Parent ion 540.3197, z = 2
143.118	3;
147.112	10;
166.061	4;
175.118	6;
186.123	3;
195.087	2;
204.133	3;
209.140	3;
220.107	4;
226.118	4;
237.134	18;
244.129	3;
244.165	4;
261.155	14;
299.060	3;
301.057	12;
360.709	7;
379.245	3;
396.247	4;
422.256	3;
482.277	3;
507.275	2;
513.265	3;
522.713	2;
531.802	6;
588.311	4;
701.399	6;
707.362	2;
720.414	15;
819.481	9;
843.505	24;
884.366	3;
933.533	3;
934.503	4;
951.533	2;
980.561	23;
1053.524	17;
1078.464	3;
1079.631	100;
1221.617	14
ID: VHK(+14.02)INNVNK, good
Modified residues: methylation on K3 | Formula: C47H82N16O13 | Monoisotopic mass: 1078.6247 Da | Bond coverage: 7 of 8 | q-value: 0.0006 | Source protein: Alpha-actinin-4 (ACTN4, O43707) | Location: 106-114
Identified fragments:
ion	m/z
y1	147.11
a2	209.14
b2	237.13
y2-NH3	244.13
y2	261.16
b6^2	360.71
b3	379.25
y7^2	422.26
prec-NH3^2	531.80
y5	588.31
y6	701.40
b6	720.41
b7	819.48
y7	843.51
b8	933.53
y8	980.56
prec	1079.63

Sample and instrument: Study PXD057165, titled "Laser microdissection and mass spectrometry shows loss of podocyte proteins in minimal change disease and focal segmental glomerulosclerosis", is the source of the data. Sample organism: Homo sapiens. Experimental condition: material: kidney glomeruli (laser-microdissected, FFPE biopsy); clinical group: membranous nephropathy. Digestion enzyme: trypsin. Instrument: Q Exactive.